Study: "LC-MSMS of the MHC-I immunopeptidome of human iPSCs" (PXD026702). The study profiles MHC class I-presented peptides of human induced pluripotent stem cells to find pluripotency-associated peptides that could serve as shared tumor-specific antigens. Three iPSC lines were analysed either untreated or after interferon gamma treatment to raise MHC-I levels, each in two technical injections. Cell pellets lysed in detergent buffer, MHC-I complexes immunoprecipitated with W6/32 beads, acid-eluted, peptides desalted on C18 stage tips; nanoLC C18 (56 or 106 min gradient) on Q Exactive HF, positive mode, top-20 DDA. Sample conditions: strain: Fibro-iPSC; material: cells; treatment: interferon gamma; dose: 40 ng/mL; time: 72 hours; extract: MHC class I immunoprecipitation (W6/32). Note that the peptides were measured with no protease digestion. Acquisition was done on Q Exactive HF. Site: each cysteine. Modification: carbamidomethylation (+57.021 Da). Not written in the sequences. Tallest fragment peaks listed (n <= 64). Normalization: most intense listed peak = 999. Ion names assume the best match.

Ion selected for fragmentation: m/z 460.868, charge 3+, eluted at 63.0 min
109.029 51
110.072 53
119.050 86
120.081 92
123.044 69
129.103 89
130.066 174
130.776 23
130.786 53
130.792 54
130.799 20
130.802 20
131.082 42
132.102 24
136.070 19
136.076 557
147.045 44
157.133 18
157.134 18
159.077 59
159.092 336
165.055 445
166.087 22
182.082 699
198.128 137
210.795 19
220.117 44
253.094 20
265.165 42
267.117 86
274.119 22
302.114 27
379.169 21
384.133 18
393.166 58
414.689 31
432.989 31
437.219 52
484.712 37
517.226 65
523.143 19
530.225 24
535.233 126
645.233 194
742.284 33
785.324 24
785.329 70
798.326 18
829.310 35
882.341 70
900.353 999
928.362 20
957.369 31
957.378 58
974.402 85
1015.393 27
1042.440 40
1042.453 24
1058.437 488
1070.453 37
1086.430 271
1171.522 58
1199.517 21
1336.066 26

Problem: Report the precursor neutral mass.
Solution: From (m/z − 1.00728) × 3 we get 1379.582 Da.

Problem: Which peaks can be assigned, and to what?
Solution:
y1 +Y 182.082
b2 +AS 159.077
b5 +DKD 517.226
b7 +MH 785.324
b7++ 393.166
b8 +D 900.353
b9 +W 1086.430
b10 +L 1199.517
b8-H2O 882.341
a2 131.082
a9 1058.437
a10 1171.522
HD internal 253.094
DW-CO internal 274.119
DW internal 302.114
DMH internal 384.133
immonium H 110.072
immonium Y 136.076
immonium W 159.092

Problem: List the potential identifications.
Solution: ASDKDMHDWLY
Confidence in the match: 99%

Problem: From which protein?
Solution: Kinesin-like protein KIF1A (KIF1A, Q12756), residues 1656 to 1666.

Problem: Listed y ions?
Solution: y1.

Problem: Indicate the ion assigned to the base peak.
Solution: That peak, m/z 900.353, is b8: the first 8 residues (ASDKDMHD), charge 1+.

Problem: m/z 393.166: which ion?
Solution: The signal at m/z 393.166 corresponds to b7++, namely the first 7 residues (ASDKDMH), charge 2+.